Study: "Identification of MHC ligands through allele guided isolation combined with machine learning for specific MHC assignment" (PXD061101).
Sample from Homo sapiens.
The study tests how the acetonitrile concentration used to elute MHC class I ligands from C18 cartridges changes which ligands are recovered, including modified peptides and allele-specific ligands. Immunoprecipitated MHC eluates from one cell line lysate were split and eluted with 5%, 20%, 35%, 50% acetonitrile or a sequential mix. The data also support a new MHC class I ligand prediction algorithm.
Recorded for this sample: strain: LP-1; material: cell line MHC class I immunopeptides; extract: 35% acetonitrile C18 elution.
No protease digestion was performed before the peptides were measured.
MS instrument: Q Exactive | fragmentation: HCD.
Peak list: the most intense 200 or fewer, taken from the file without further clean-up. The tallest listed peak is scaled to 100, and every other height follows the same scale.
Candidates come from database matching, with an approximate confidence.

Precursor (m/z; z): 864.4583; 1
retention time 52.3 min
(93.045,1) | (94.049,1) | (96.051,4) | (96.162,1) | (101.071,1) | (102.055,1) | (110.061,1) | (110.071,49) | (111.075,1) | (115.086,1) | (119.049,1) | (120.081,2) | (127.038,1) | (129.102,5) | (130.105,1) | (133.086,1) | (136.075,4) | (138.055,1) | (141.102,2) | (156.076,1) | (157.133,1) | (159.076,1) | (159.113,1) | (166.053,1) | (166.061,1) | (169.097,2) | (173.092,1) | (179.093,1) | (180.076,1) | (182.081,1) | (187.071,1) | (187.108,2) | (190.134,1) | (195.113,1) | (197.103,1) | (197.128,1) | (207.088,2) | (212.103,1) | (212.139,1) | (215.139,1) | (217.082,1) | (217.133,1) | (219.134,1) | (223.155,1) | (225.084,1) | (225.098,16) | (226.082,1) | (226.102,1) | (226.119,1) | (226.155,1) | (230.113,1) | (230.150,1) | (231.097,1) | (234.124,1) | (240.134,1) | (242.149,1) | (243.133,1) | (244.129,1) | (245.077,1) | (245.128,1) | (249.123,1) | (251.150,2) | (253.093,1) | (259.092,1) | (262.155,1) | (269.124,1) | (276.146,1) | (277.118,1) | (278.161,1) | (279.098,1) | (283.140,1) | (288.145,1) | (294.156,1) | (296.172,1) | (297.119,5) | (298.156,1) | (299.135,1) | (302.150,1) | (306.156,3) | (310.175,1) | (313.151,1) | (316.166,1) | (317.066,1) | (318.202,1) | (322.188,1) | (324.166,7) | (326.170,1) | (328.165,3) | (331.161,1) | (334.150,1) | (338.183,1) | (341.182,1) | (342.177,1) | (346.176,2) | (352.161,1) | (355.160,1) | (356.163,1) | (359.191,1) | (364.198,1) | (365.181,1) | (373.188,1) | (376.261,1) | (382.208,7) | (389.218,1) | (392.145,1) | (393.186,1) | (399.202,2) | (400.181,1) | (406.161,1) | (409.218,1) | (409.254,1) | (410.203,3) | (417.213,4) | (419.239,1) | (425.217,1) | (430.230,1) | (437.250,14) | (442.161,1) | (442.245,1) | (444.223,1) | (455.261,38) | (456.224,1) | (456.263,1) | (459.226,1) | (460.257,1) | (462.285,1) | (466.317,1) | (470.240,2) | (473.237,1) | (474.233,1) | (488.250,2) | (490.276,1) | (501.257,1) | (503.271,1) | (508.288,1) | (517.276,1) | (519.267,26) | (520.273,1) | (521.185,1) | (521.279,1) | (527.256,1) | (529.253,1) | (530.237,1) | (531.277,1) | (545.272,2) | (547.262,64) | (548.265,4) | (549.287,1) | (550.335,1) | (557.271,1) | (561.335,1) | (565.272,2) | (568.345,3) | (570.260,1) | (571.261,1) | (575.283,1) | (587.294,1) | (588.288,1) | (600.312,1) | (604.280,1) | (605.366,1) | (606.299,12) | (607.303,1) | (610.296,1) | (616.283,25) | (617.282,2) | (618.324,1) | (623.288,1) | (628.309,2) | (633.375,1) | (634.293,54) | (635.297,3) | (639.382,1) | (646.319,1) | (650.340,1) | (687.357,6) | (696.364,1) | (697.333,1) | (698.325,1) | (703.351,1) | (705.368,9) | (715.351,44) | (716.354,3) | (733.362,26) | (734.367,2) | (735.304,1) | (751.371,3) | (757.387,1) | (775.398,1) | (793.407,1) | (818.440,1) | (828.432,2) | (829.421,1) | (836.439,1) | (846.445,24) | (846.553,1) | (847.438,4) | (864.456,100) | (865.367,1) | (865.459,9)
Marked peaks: 101.071 (immonium Q), 110.071 (immonium H), 111.075 (immonium H isotope), 159.113 (int SV-CO), 169.097 (int SV-H2O), 187.108 (int SV), 197.103 (int HS-CO), 207.088 (int HS-H2O), 223.155 (int IH-CO), 225.098 (int HS), 226.082 (b(2)), 226.102 (int HS isotope), 251.150 (int IH), 269.124 (a(3)), 297.119 (b(3)), 306.156 (int HSV-H2O), 318.202 (y(3)), 322.188 (int AIH), 324.166 (int HSV), 338.183 (int IHS), 382.208 (a(4)), 409.218 (int AIHS), 410.203 (b(4)), 437.250 (y(4)-H2O), 455.261 (y(4)), 456.263 (y(4) isotope), 519.267 (a(5)), 520.273 (a(5) isotope), 521.279 (a(5) 2nd isotope), 529.253 (b(5)-H2O), 530.237 (b(5)-NH3), 547.262 (b(5)), 548.265 (b(5) isotope), 550.335 (y(5)-H2O), 568.345 (y(5)), 606.299 (a(6)), 607.303 (a(6) isotope), 616.283 (b(6)-H2O), 617.282 (b(6)-H2O isotope), 634.293 (b(6)), 635.297 (b(6) isotope), 639.382 (y(6)), 705.368 (a(7)), 715.351 (b(7)-H2O), 716.354 (b(7)-H2O isotope), 733.362 (b(7)), 734.367 (b(7) isotope), 846.445 (precursor-H2O), 847.438 (precursor-NH3), 864.456 (precursor), 865.459 (precursor isotope)
Peptide: [-17.0265]-QNAIHSVL [0.99]
Calculated mass: 863.4501 Da
Mass error: +1.0 ppm
Intensity explained: 82%
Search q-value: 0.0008
Protein match: Sterile alpha motif domain-containing protein 9-like (SAMD9L, Q8IVG5)
Residues: 815-822
Organism: Homo sapiens
Observed mass: 863.451 Da